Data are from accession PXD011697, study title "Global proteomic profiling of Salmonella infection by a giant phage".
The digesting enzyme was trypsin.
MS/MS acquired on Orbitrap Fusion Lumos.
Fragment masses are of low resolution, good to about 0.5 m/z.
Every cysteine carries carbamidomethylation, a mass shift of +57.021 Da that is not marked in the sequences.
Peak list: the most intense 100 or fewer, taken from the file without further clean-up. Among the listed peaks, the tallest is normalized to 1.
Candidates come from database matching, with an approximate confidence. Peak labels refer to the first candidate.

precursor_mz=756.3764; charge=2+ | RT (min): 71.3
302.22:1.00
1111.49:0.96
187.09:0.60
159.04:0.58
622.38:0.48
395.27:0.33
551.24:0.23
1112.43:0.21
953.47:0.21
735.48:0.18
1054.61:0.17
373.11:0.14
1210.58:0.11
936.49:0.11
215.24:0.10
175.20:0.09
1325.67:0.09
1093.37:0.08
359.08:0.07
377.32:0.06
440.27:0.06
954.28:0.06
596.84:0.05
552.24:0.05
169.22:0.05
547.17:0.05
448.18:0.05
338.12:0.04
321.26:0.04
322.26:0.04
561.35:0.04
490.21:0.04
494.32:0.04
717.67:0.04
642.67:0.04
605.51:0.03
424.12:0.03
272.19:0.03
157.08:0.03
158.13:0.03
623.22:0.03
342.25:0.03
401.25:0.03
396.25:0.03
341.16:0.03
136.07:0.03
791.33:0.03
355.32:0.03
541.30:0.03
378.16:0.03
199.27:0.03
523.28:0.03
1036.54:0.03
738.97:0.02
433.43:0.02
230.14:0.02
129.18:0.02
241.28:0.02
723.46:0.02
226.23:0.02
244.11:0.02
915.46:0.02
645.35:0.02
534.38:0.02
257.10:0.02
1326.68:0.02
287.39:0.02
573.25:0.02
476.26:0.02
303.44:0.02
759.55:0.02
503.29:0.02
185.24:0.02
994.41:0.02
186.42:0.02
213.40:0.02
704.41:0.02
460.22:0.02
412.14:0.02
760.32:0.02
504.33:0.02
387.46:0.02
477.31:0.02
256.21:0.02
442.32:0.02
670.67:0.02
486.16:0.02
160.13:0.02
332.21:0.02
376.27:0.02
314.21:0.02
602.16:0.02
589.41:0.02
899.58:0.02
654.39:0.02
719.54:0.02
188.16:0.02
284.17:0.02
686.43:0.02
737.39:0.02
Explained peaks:
175.20  y1 +R
338.12  y2 +Y
395.27  y3 +G
494.32  y4 +V
551.24  y5 +G
622.38  y6 +A
735.48  y7 +I
953.47  y8 +W[Dioxidation]
1054.61  y9 +T
1111.49  y10 +G
1210.58  y11 +V
1325.67  y12 +D
187.09  b2 +SV
302.22  b3 +D
401.25  b4 +V
157.08  y1-H2O
321.26  y2-NH3
377.32  y3-H2O
476.26  y4-H2O
534.38  y5-NH3
936.49  y8-NH3
1036.54  y9-H2O
169.22  b2-H2O
284.17  b3-H2O
440.27  b5-H2O
541.30  b6-H2O
159.04  a2
373.11  a4
136.07  imm Y
396.25  y3 isotope
552.24  y5 isotope
623.22  y6 isotope
954.28  y8 isotope
1112.43  y10 isotope
1326.68  y12 isotope
Likeliest peptide: SVDVGTW[Dioxidation]IAGVGYR
Probability: 90%
Runners-up: n/a
Mods: dioxidation on W7
Molecular formula: C67H102N18O22
Monoisotopic mass: 1510.7416 Da
Error: -2.2 ppm
Share of listed intensity explained: 77%
Order taken from the database: S1-V2